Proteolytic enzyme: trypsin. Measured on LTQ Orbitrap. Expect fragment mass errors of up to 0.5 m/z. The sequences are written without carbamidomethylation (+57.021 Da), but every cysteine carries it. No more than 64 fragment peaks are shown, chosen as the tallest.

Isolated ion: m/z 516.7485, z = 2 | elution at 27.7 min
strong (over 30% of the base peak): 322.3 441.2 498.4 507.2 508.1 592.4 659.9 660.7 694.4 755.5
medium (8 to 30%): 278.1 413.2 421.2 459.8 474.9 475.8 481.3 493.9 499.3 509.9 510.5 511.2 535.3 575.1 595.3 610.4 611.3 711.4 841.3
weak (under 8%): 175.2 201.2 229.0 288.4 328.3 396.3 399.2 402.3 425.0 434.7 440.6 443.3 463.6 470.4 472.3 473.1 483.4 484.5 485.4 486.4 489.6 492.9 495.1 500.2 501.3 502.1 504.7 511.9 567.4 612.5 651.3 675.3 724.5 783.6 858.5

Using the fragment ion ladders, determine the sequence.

The uncharged mass of the precursor at m/z 516.7485 (2+) is 1031.482 Da.

Series: y; read from: C-terminus; start: water plus a proton (19.018):
y1 175.2: +156.2 = R
y2 322.3: +147.1 = F
y3 421.2: +98.9 = V
y4 535.3: +114.1 = N
y5 592.4: +57.1 = G
y6 755.5: +163.1 = Y
Gap between the last y ion and the whole peptide (MH+): 277.0 = a gap (could be N + Y, in either order)

b series read N-terminus first; origin at a proton (1.007):
b? 278.1: +277.1 = a gap (could be N + Y, in either order)
b? 441.2: +163.1 = Y
b? 498.4: +57.2 = G
b? 711.4: +213.0 = a gap (could be G + R, or N + V, in either order)
b? 858.5: +147.1 = F
Taking water and the last b ion from MH+ leaves 156.0 = R

Reading, N- to C-terminus: <277.1>YGNVFR (unresolved stretches are given as masses).

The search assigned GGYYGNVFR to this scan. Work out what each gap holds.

GGY accounts for the 277.1 gap (calc. 277.106).
Peptide mass: 1031.482 Da (calculated).

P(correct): 0.99
Peak annotations: 592.4 -> y5, 508.1 -> parent-H2O(2+), 755.5 -> y6, 322.3 -> y2, 694.4 -> b7-NH3, 441.2 -> b4, 498.4 -> b5, 459.8 -> y7(2+), 413.2 -> a4, 841.3 -> b8-NH3, 421.2 -> y3, 535.3 -> y4, 278.1 -> b3, 711.4 -> b7, 595.3 -> b6-NH3, 858.5 -> b8, 175.2 -> y1